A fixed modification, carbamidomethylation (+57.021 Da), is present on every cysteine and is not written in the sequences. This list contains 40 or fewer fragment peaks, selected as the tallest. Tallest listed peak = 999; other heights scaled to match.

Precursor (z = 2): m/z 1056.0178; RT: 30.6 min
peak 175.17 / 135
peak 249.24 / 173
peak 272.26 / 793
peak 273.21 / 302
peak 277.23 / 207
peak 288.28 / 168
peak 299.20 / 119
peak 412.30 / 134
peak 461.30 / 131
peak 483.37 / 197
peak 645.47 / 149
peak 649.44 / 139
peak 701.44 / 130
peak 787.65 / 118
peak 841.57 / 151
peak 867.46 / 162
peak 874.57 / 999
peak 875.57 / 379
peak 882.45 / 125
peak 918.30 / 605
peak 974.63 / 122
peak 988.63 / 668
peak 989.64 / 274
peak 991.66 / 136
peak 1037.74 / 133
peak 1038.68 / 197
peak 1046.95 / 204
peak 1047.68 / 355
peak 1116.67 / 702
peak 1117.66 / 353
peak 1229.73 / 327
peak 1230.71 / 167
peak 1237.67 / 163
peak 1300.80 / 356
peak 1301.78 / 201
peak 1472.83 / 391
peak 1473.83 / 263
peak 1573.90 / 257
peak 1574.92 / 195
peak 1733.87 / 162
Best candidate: YLTCTGDAIKNPQTMEIR, confident
Calculated mass: 2110.0187 Da | Matched intensity: 73% | Precursor neutral mass: 2110.021 Da | Order not shown by the fragments: G6-D7, P12-Q13, T14-E16
Explained peaks:
ion	m/z
y1 +R	175.17
y2 +I	288.28
y5 +TME	649.44
y7 +PQ	874.57
y8 +N	988.63
y9 +K	1116.67
y10 +I	1229.73
y11 +A	1300.80
y13 +GD	1472.83
y14 +T	1573.90
y14²⁺	787.65
y15 +C	1733.87
y15²⁺	867.46
y16²⁺ +T	918.30
y17²⁺ +L	974.63
b2 +YL	277.23
b8	882.45
b11 +IKN	1237.67
a2	249.24
p-H2O²⁺	1046.95
y7 isotope	875.57
y8 isotope	989.64
y9 isotope	1117.66
y10 isotope	1230.71
y11 isotope	1301.78
y13 isotope	1473.83
y14 isotope	1574.92

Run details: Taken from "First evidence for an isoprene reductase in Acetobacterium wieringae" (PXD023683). Sample conditions: organism: enrichment culture (Acetobacterium wieringae and Comamonas sp.); material: cells; medium: H2/bicarbonate minimal medium; treatment: isoprene; time: 10 days. The proteins had been digested by trypsin. The mass spectrometer used was Orbitrap Fusion Lumos, with HCD as the fragmentation method. MS2 resolution: low (0.5 m/z tolerance).